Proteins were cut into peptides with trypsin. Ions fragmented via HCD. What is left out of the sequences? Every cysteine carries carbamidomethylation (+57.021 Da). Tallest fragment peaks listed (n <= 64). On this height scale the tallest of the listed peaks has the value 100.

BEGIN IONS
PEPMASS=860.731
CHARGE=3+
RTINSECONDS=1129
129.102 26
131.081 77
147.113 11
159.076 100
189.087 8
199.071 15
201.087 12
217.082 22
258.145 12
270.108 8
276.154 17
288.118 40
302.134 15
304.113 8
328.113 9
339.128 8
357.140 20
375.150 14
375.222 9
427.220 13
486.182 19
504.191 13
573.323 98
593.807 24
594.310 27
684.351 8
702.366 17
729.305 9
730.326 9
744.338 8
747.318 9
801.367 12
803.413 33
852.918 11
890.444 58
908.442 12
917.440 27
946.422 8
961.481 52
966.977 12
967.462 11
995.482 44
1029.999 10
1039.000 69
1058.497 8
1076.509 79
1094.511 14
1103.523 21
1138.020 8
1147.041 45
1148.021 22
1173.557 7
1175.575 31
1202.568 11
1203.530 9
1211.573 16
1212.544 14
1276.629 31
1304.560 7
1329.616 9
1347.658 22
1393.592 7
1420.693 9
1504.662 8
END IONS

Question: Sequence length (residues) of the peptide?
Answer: 25 residues in total.

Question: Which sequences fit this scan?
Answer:
* SAESESGVENDKATVDASTEPTVEK (confidence 0.99)

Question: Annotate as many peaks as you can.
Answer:
129.10	y1-H2O
131.08	a2
147.11	y1
159.08	b2
189.09	internal ST
199.07	internal ES-H2O
201.09	internal AE
217.08	internal ES
258.15	y2-H2O
270.11	b3-H2O
276.15	y2
288.12	b3
304.11	internal SES
357.14	b4-H2O
375.15	b4
375.22	y3
427.22	internal EPTV
486.18	b5-H2O
504.19	b5
573.32	y5
684.35	y6-H2O
702.37	y6
729.31	b8-H2O
747.32	b8
803.41	y7
852.92	y16²⁺
890.44	y8
908.44	y17-H2O²⁺
917.44	y17²⁺
961.48	y9
966.98	y18²⁺
995.48	y19²⁺
1030.00	y20-H2O²⁺
1039.00	y20²⁺
1058.50	y10-H2O
1076.51	y10
1094.51	y21-H2O²⁺
1103.52	y21²⁺
1138.02	y22-H2O²⁺
1147.04	y22²⁺
1175.58	y11
1276.63	y12
1304.56	b13
1347.66	y13
1504.66	b15

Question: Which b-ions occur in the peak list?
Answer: b2, b3, b4, b5, b8, b13 and b15.

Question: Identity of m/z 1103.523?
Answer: For m/z 1103.523, the assignment is y21²⁺: the last 21 residues (ESGVENDKATVDASTEPTVEK), charge 2+.

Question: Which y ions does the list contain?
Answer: y1, y2, y3, y5, y6, y7, y8, y9, y10, y11, y12, y13, y16, y17, y18, y19, y20, y21 and y22.

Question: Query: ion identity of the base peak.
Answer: m/z 159.076 is identified as b2, representing the first 2 residues (SA), charge 1+.